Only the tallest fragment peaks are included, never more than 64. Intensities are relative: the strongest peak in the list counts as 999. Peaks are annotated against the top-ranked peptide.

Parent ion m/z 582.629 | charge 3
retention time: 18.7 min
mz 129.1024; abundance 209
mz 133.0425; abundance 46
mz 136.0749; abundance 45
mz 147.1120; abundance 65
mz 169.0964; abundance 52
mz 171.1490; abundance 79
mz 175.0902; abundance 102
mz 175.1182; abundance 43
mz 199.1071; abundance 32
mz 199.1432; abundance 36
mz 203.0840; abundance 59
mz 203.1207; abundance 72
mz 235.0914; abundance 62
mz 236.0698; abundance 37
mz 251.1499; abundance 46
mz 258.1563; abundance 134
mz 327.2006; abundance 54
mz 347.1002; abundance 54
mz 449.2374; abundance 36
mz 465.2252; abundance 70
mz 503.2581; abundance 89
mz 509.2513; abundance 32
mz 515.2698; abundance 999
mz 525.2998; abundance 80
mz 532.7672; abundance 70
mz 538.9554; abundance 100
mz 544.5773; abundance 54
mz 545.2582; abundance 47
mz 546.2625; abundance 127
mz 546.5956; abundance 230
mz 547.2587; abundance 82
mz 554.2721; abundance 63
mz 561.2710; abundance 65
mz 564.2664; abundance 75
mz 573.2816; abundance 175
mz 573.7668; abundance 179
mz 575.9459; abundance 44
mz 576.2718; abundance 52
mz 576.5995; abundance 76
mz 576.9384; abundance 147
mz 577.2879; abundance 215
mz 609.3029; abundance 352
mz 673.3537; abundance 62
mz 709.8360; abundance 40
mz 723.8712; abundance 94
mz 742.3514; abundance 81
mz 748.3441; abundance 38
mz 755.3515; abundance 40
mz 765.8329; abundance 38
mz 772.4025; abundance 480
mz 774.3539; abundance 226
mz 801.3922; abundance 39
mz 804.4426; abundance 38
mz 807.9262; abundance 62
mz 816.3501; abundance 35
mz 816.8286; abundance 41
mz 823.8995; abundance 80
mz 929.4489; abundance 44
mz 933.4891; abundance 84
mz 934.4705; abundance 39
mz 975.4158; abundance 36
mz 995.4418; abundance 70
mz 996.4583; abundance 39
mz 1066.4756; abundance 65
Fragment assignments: a2 (175.0902), y1 (175.1182), b2 (203.0840), y4++ (258.1563), internal PTK (327.2006), y13+++ (515.2698), y10++ (609.3029), y11++ (673.3537), y12++ (723.8712), y13++ (772.4025), y14++ (807.9262)
Plausible peptides:
1) MAPTKPSFQQDPSRR: 99%
PTMs: none; Formula: C74H120N24O23S; Calculated mass: 1744.8679 Da; Cleavages seen: 7 of 14

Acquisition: Recorded for this sample: run type: standard. Method used for fragmentation: HCD. The peptides are synthetic standards.